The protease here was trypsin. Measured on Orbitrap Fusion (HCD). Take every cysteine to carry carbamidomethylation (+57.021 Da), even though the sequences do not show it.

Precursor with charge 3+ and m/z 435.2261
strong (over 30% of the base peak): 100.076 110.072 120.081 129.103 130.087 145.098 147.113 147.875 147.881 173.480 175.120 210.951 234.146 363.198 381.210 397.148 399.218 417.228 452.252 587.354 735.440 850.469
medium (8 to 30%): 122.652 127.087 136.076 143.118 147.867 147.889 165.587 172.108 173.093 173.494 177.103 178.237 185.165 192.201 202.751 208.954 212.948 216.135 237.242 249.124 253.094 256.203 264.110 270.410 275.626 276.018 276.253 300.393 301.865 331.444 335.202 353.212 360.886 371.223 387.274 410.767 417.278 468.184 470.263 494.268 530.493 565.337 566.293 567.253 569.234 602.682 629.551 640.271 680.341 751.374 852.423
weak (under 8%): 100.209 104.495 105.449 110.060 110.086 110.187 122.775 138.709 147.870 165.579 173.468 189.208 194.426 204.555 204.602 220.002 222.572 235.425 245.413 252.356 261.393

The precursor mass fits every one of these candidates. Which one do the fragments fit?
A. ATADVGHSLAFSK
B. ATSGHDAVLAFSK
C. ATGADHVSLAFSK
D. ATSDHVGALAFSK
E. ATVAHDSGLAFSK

Answer: B (ATSGHDAVLAFSK).

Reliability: 99%
Labelled peaks:
- y1 +K, 147.11
- y2 +S, 234.15
- y3 +F, 381.21
- y4 +A, 452.25
- y5 +L, 565.34
- y7 +AV, 735.44
- y8 +D, 850.47
- y9^2 +H, 494.27
- y11^2 +SG, 566.29
- b2 +AT, 173.09
- b6, 569.23
- b7 +A, 640.27
- b9 +VL, 852.42
- y1-H2O, 129.10
- y1-NH3, 130.09
- y2-H2O, 216.14
- y8-NH3^2, 417.23
- a2, 145.10
- SGHD internal, 397.15
- immonium H, 110.07
- immonium F, 120.08